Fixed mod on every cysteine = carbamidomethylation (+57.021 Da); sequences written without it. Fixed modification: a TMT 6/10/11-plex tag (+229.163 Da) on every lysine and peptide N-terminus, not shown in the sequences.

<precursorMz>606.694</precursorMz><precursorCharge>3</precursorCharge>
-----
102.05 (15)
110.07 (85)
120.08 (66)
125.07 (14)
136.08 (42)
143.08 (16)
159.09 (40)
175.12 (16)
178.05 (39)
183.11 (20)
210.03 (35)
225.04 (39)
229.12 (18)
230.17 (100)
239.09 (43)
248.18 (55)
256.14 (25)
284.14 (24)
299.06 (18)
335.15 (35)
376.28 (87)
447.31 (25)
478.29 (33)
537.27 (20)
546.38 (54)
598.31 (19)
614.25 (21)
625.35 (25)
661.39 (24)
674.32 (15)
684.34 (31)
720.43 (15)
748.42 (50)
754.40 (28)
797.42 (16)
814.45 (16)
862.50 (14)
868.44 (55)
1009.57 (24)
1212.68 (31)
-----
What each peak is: [(376.28, "y1"), (546.38, "y3"), (661.39, "b4"), (748.42, "b5"), (720.43, "a5"), (120.08, "F immonium"), (159.09, "W immonium"), (230.17, "cleaved tag")]
ID: FNLGSLPWQGLK [50%] / other [50%]
Measured neutral mass: 1817.060 Da

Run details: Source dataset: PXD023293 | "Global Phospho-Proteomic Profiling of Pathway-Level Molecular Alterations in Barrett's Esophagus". Species of origin: Homo sapiens. Sample details: material: esophageal biopsy; multiplexed: Barrett's esophagus, paired adjacent normal and non-Barrett's control biopsies. Digestion was done with trypsin. The mass spectrometer was Q Exactive HF-X. Fragment peaks have been charge-reduced to 1+ wherever their charge could be determined.